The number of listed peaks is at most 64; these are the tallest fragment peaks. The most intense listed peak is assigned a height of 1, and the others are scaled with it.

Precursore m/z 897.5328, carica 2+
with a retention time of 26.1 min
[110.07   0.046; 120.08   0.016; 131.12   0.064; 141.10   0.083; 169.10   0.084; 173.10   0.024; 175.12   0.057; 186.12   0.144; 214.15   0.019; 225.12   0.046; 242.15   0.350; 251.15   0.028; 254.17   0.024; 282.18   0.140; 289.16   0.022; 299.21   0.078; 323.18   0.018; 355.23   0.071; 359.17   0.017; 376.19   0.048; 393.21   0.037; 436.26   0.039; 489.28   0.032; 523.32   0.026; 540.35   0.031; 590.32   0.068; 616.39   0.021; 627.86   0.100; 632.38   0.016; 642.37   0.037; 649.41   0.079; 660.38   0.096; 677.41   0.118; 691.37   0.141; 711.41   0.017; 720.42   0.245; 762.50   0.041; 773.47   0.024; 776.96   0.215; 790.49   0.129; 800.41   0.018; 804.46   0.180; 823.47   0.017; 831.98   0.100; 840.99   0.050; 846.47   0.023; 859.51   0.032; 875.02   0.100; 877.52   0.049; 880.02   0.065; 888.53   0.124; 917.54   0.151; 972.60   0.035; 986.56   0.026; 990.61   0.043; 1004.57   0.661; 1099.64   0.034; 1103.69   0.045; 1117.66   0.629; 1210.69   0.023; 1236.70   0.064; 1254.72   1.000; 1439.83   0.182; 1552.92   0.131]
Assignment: LQLK[Carbamidomethyl]HLSLLTTLSNR
Confidence: 90%
Calculated mass: 1793.0523 Da
Error: -0.7 ppm
Intensity explained: 86%
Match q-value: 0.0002
Species: Homo sapiens
Neutral mass: 1793.051 Da
Order taken from the database: S13-N14
Peak assignments:
- immonium H, 110.07
- y1, 175.12
- a2, 214.15
- b2-NH3, 225.12
- b2, 242.15
- int(HL), 251.15
- int(LK[Carbamidomethyl]), 299.21
- int(K[Carbamidomethyl]H), 323.18
- b3, 355.23
- y3-NH3, 359.17
- y3, 376.19
- int(LK[Carbamidomethyl]H), 436.26
- y4, 489.28
- b4-NH3, 523.32
- b4, 540.35
- y5, 590.32
- y11++, 627.86
- a5, 649.41
- b5-NH3, 660.38
- b5, 677.41
- y6, 691.37
- y12-H2O++, 711.41
- y12++, 720.42
- a6, 762.50
- b6-NH3, 773.47
- y13++, 776.96
- b6, 790.49
- y7, 804.46
- y14-H2O++, 831.98
- y14++, 840.99
- b7-H2O, 859.51
- b7, 877.52
- p-H2O++, 888.53
- y8, 917.54
- b8-H2O, 972.60
- y9-H2O, 986.56
- b8, 990.61
- y9, 1004.57
- y10-H2O, 1099.64
- b9, 1103.69
- y10, 1117.66
- y11-H2O, 1236.70
- y11, 1254.72
- y12, 1439.83
- y13, 1552.92

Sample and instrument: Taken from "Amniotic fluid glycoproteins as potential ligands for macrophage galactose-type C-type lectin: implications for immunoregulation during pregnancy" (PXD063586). Organism(s): Homo sapiens. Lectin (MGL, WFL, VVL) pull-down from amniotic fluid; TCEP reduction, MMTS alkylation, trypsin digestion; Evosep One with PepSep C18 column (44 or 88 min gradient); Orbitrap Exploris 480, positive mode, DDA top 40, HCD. Sample conditions: material: amniotic fluid. Protease used: trypsin. Mass spectrometer used: Orbitrap Exploris 480.